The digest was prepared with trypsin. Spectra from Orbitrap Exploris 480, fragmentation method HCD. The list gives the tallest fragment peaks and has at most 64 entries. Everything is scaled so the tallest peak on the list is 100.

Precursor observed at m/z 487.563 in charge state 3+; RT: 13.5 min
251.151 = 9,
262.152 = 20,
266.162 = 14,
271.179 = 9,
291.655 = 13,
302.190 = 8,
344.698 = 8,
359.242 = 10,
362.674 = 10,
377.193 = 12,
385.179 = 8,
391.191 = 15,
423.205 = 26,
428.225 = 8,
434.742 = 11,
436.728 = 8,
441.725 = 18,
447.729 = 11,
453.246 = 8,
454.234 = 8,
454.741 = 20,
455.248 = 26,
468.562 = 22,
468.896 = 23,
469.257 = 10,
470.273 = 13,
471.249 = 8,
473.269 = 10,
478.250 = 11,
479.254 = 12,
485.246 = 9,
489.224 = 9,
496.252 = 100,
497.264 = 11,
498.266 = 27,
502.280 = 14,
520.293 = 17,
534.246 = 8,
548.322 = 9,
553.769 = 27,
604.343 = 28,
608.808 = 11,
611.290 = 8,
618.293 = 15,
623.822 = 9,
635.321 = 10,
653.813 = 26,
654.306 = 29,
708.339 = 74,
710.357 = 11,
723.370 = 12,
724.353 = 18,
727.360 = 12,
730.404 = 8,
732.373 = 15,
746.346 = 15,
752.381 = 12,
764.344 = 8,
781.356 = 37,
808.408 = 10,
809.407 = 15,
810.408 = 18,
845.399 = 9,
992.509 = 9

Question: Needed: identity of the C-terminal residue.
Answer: R = arginine.

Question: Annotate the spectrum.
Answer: y6 (724.353), y6++ (362.674), y7 +G (781.356), y7++ (391.191), y8++ +L (447.729), y9++ +P (496.252), y10++ +D (553.769), y11++ +E (618.293), y12++ +A (653.813), y13+++ +P (468.562), y7-NH3 (764.344), int. PLGPH (502.280), y13+++ isotope (468.896)

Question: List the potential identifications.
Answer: GPAEDPLGPHEGER
Confidence in the match: near certain, 99%
Other candidates: none in contention